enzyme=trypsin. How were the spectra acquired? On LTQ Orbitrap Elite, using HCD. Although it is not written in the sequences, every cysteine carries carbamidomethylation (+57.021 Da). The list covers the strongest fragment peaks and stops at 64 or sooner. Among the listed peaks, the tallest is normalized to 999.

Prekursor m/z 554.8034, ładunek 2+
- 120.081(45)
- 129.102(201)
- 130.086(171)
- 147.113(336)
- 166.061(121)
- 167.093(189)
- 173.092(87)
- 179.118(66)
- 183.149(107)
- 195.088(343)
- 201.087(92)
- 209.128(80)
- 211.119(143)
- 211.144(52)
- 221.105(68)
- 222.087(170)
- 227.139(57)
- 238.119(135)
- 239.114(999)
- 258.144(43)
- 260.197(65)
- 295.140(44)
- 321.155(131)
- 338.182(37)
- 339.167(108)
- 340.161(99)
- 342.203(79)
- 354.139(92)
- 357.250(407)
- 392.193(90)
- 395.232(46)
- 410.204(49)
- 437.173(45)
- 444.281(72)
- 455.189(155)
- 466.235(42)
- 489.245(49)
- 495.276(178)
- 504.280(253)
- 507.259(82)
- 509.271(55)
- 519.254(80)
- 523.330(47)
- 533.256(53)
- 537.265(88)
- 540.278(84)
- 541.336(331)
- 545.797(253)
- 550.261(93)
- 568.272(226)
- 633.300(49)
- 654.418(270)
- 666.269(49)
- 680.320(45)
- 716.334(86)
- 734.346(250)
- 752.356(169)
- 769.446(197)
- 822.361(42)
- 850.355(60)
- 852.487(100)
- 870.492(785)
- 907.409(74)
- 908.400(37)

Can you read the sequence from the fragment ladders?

The precursor appears at m/z 554.8034 with charge 2+; its neutral mass is 1107.592 Da.

y ladder as read from the C-terminus, with water plus a proton (19.018) as the base:
y1 147.113: +128.095 = K
y2 260.197: +113.084 = L/I
y3 357.250: +97.053 = P
y4 444.281: +87.031 = S
y5 541.336: +97.055 = P
y6 654.418: +113.082 = L/I
y7 769.446: +115.028 = D
y8 870.492: +101.046 = T
Subtracting the last y ion from MH+: 238.11 = tentatively H + T, order unknown

In the b series, reading runs from the N-terminus and begins at a proton (1.007):
b2 239.114: +238.107 = tentatively H + T, order unknown
b3 340.161: +101.047 = T
b4 455.189: +115.028 = D
b5 568.272: +113.083 = L/I
b7 752.356: +184.084 = tentatively P + S, order unknown
How far from the last b ion to MH+ minus water? 338.23 = a gap, left open

That gives [238.107]TDLPSPLK; these steps do not settle the rest. I and L are not distinguished.

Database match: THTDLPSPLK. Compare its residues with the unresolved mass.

- TH: calculated 238.107, observed 238.107
Whole peptide: calculated 1107.592 Da, measured 1107.592.

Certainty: near certain
Annotated peaks:
239.114 b2
870.492 y8
357.250 y3
147.113 y1
541.336 y5
654.418 y6
504.280 y9^2
545.797 precursor-H2O^2
734.346 b7-H2O
568.272 b5
129.102 y1-H2O
769.446 y7
495.276 y9-H2O^2
130.086 y1-NH3
752.356 b7
455.189 b4
211.119 a2
183.149 int(LP-CO)
852.487 y8-H2O
340.161 b3
550.261 b5-H2O
354.139 int(HTD)
540.278 a5
444.281 y4
221.105 b2-H2O
260.197 y2
211.144 int(LP)
437.173 b4-H2O